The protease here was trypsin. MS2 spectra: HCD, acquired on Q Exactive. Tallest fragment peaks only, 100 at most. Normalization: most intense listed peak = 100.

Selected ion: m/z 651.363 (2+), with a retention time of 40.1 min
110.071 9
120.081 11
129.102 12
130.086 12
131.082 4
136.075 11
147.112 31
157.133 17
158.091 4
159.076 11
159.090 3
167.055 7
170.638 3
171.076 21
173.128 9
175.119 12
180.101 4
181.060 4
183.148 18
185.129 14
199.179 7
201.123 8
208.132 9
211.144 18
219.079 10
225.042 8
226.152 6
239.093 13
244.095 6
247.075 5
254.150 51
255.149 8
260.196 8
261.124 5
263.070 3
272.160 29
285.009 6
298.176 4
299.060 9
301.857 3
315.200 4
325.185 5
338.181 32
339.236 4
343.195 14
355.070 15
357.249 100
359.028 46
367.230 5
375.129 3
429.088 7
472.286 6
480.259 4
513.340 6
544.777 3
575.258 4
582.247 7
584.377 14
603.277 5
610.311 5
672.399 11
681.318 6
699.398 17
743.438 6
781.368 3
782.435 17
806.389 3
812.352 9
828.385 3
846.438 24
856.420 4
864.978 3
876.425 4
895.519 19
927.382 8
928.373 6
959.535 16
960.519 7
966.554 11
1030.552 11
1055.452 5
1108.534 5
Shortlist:
1. ASLALM(ox)DAGVPIK, 99%
Calculated monoisotopic mass: 1300.7061 Da
Bonds covered: 10 of 12
Precursor neutral mass: 1300.711 Da
Residues the ladder does not order: A1-S2, G9-V10
Fragment annotation: 129.102 -> y1-H2O | 130.086 -> y1-NH3 | 131.082 -> a2 | 147.112 -> y1 | 159.076 -> b2 | 254.150 -> b3-H2O | 260.196 -> y2 | 272.160 -> b3 | 315.200 -> a4 | 325.185 -> b4-H2O | 339.236 -> y3-H2O | 343.195 -> b4 | 357.249 -> y3 | 367.230 -> GVPI internal | 480.259 -> y9^2+ | 513.340 -> y5 | 584.377 -> y6 | 699.398 -> y7 | 782.435 -> y8-CH4SO | 828.385 -> b9-H2O | 846.438 -> y8 | 895.519 -> y9-CH4SO | 959.535 -> y9 | 966.554 -> y10-CH4SO | 1030.552 -> y10